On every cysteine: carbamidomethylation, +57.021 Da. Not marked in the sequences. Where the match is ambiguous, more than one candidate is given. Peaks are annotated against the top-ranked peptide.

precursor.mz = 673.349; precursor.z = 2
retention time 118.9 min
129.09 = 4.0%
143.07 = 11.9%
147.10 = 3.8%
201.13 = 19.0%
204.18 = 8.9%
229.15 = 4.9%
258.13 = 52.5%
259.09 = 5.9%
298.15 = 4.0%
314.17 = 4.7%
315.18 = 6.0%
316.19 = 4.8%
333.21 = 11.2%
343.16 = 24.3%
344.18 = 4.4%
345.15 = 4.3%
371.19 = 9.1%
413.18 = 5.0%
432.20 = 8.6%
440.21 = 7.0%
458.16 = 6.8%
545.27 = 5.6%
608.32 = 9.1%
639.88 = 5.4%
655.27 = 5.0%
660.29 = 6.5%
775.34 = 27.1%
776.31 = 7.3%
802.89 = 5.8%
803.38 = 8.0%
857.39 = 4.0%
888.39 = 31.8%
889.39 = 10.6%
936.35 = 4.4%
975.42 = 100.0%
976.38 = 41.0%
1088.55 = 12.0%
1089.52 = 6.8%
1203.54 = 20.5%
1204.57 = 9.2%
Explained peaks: 147.10 = y1+ +K; 204.18 = y2+ +G; 333.21 = y3+ +E; 432.20 = y4+ +V; 545.27 = y5+ +L; 660.29 = y6+ +N(+0.98); 775.34 = y7+ +D; 888.39 = y8+ +L; 975.42 = y9+ +S; 1088.55 = y10+ +I; 1203.54 = y11+ +D; 143.07 = b2+ +AA; 258.13 = b3+ +D; 371.19 = b4+ +I; 458.16 = b5+ +S; 129.09 = y1-H2O+; 315.18 = y3-H2O+; 440.21 = b5-H2O+; 343.16 = a4+; 776.31 = y7+ iso1; 889.39 = y8+ iso1; 976.38 = y9+ iso1; 1089.52 = y10+ iso1; 1204.57 = y11+ iso1
Potential peptides: {"AADISLDN(+0.98)LVEGK": "confident, 98%"}
Modifications: deamidation on N8 | Theoretical neutral mass: 1344.6773 Da | Matched intensity: 81% | Bonds covered: 11 of 12 | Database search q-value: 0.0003 | Observed mass: 1344.683 Da | Residues the ladder does not order: none

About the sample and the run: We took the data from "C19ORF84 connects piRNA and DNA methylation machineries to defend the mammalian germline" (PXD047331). Taxonomy: Mus musculus. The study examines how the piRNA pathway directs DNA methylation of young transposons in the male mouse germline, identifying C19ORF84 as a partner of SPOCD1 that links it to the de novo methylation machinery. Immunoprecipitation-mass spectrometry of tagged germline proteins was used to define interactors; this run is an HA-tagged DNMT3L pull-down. Peptides were generated by digestion with trypsin. Mass spectrometer Orbitrap Fusion Lumos, fragmentation HCD. Expect fragment mass errors of up to 0.5 m/z.